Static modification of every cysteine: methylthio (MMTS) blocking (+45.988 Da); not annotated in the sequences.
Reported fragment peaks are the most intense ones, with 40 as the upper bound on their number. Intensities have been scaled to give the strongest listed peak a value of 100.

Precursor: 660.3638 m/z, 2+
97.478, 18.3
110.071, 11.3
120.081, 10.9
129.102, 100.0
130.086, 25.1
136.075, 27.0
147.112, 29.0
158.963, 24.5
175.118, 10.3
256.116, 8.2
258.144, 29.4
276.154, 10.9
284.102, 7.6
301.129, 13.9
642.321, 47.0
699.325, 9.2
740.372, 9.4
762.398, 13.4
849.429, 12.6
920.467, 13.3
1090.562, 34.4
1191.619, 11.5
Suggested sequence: KTGLASPEFIEK (confidence 99%)
Error: -0.2 ppm; Share of listed intensity explained: 61%; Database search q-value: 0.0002; Order taken from the database: G3-L4, P7-I10
Marked peaks:
  129.102 y1-H2O
  1090.562 y10
  258.144 y2-H2O
  147.112 y1
  130.086 y1-NH3
  762.398 y6
  920.467 y8
  849.429 y7
  1191.619 y11
  276.154 y2
  120.081 F immonium

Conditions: In terms of species, the sample is from Saccharomyces cerevisiae. Experimental condition: material: whole cell lysate, affinity pulldown eluate; medium: YPD; time: mid-exponential phase. The proteins underwent trypsin digestion. The mass spectrometer was Q Exactive.